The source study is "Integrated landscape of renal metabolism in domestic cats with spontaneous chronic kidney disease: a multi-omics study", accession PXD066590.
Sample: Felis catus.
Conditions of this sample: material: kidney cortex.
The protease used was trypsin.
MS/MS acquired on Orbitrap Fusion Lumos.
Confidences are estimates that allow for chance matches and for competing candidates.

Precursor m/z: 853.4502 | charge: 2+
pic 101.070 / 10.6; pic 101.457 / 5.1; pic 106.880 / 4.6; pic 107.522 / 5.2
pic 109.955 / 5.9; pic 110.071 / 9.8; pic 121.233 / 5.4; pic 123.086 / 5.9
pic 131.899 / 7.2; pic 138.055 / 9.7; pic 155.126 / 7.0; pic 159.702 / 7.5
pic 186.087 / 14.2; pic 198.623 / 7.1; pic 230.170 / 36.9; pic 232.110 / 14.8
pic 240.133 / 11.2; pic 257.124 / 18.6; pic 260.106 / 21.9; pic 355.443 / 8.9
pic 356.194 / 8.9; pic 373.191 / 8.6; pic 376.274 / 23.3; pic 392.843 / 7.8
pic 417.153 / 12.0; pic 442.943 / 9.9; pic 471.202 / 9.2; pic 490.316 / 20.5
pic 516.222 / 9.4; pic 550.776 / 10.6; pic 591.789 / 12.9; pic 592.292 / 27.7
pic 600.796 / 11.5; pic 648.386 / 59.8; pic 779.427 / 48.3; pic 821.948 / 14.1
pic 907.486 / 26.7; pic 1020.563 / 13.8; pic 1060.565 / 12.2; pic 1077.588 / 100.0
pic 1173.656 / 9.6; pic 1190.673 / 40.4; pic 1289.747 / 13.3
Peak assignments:
mz,ion
101.070,a_2
186.087,int(GQ)
230.170,tag ion
232.110,int(C(cam)V-CO)
257.124,b_3
260.106,int(C(cam)V)
373.191,int(C(cam)VI)
376.274,y_1
417.153,b_4
490.316,y_2
516.222,b_5
648.386,y_4
779.427,y_5
907.486,y_6
1020.563,y_7
1060.565,y_8-NH3
1077.588,y_8
1173.656,y_9-NH3
1190.673,y_9
1289.747,y_10
Suggested sequence: AGQC(cam)VIGLQMGTNK(tmt), secure
Modifications: carbamidomethylation on C4 and a TMT 6/10/11-plex tag on K14
Chemical formula: C68[13C]4H125N20[15N]O22S2
Monoisotopic mass: 1704.8854 Da
Precursor error: +0.3 ppm
Explained intensity: 71%
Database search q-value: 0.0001
Protein: Calponin (CNN2, A0ABI8A920)
Residues: 180-193
Protein's organism: Felis catus